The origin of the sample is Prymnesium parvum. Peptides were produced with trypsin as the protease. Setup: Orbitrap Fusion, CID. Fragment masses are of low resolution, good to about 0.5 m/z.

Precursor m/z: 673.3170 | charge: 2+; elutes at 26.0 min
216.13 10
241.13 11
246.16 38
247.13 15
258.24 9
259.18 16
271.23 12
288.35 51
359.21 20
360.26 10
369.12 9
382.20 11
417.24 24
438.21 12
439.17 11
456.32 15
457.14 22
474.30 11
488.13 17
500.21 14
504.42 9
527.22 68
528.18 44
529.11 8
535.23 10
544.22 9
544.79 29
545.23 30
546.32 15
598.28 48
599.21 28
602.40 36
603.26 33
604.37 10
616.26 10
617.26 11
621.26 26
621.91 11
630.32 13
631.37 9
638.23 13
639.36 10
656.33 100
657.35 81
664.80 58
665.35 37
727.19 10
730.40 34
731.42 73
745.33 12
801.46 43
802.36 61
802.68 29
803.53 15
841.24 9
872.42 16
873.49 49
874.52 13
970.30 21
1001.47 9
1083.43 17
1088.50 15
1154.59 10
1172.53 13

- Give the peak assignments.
  241.13 b2-H2O; 246.16 y2; 259.18 b2; 359.21 y3; 457.14 b4-NH3; 474.30 b4; 527.22 b5-H2O; 545.23 b5; 598.28 b6-H2O; 602.40 y5; 616.26 b6; 664.80 p-H2O^2+; 730.40 y6; 801.46 y7; 841.24 b8-NH3; 872.42 y8; 970.30 b9-NH3; 1083.43 b10-NH3; 1154.59 b11-NH3

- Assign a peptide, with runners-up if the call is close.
  EESQAAQNEIAR
Probability: 99%

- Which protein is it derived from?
  Plastid lipid-associated protein/fibrillin conserved domain-containing protein (AB1Y20_021516, A0AB34JIG7), residues 501 to 512.